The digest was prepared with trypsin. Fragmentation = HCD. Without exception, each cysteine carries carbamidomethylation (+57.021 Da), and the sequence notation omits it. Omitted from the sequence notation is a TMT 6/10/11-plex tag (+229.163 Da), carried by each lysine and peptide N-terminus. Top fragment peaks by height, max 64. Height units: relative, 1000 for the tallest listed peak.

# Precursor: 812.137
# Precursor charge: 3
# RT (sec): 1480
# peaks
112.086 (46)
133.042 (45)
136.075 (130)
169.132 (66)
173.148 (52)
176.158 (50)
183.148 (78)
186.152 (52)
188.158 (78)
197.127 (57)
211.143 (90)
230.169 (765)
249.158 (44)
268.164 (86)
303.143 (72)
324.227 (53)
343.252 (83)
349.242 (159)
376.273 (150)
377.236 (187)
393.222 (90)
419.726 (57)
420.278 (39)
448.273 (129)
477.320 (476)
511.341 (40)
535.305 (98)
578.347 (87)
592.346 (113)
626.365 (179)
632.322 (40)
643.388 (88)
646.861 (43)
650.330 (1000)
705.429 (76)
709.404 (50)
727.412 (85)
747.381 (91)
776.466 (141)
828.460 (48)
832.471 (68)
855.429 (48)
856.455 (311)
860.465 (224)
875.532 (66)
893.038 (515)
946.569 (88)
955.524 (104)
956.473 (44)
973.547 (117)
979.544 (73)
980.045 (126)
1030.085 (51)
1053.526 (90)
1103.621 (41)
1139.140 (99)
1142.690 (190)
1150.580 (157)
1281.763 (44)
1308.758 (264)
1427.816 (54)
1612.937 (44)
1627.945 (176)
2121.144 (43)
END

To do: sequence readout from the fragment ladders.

At charge 3+, a precursor m/z of 812.137 gives a neutral mass of 2433.389 Da.

Beginning at water plus a proton (19.018), read the y ions from the C-terminus:
y1 376.273: +357.255 = K(+229.16)
y2 477.320: +101.047 = T
y3 592.346: +115.026 = D
y4 705.429: +113.083 = L/I
y5 776.466: +71.037 = A
y6 875.532: +99.066 = V
y7 946.569: +71.037 = A
y9 1142.690: +196.121 = a gap that fits P + V (order open)
Intact peptide (MH+) less the final y ion: 1291.71 = a stretch of undetermined residues

b series (read from the N-terminus; start 1.007, a proton):
b1 377.236: +376.229 = F with the terminal +229.16
b2 448.273: +71.037 = A
b3 535.305: +87.032 = S
b4 650.330: +115.025 = D
b5 747.381: +97.051 = P
b6 860.465: +113.084 = L/I
b7 973.547: +113.082 = L/I

The complement of y 1142.690 lies 319.17 from b 973.547: a gap that fits R + Y (order open)

These steps get as far as FASDPLL[319.17][196.121]AVALDTK, leaving the gaps open. Leu and Ile weigh the same, so both are written L.

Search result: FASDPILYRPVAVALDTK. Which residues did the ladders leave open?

Gap 319.17 -> YR (319.164)
Gap 196.121 -> PV (196.121)
Total: 2433.404 Da calculated, 2433.389 Da from the precursor.

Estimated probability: 0.99
Fragment annotation: 112.086 R-NH3 immonium, 136.075 Y immonium, 169.132 int(PV-CO), 183.148 int(PI-CO), 197.127 int(PV), 211.143 int(PI), 230.169 intact tag, 268.164 int(PVA), 324.227 int(PIL), 349.242 a1, 376.273 y1, 377.236 b1, 420.278 a2, 448.273 b2, 477.320 y2, 535.305 b3, 592.346 y3, 632.322 b4-H2O, 643.388 int(PILYR), 646.861 b9(2+), 650.330 b4, 705.429 y4, 747.381 b5, 776.466 y5, 832.471 a6, 860.465 b6, 875.532 y6, 893.038 y14(2+), 946.569 y7, 973.547 b7, 979.544 b16(2+), 980.045 b16(2+) 13C, 1142.690 y9, 1281.763 y10-NH3